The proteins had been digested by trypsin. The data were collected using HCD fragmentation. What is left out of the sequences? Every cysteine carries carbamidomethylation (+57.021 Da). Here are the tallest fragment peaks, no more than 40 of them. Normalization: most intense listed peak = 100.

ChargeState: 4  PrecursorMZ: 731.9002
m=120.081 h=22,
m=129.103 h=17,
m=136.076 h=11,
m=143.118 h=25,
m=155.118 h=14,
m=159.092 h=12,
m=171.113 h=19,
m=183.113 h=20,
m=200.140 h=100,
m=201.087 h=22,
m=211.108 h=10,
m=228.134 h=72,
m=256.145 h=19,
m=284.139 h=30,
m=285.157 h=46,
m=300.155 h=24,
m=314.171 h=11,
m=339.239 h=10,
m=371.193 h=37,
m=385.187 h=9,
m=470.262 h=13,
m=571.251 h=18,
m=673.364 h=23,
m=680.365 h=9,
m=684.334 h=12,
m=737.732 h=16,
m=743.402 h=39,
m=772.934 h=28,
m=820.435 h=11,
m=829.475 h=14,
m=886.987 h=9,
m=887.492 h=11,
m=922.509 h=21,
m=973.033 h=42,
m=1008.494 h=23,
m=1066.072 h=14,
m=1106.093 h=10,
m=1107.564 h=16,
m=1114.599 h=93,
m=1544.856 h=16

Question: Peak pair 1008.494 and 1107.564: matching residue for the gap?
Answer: Gap of 99.070 observed, consistent with residue mass 99.068 for valine (V).

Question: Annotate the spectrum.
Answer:
120.081	imm. F
129.103	y1-H2O
143.118	int. LG-CO
159.092	imm. W
171.113	int. LG
200.140	a2
201.087	int. EA
211.108	b2-NH3
228.134	b2
256.145	int. PW-CO
284.139	int. PW
285.157	b3
300.155	int. GIE
314.171	int. IEA
339.239	int. PLK
371.193	int. GIEA
385.187	int. PWT
571.251	int. PWTAD
673.364	y6
680.365	b7-NH3
684.334	int. PWTADI
743.402	y20(3+)
772.934	y14(2+)
820.435	y7
829.475	y15(2+)
886.987	y16(2+)
887.492	y16(2+) M+1
922.509	y17(2+)
973.033	y18(2+)
1008.494	y9
1066.072	y19(2+)
1106.093	y20-NH3(2+)
1107.564	y10
1114.599	y20(2+)
1544.856	y14

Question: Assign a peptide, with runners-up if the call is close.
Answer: NLGIEAVPWTADIPLKVVGMFPSRGEK (prob. 99%)

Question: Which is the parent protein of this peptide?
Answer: Dimethyladenosine transferase 2, mitochondrial (TFB2M, Q9H5Q4), residues 175 to 201.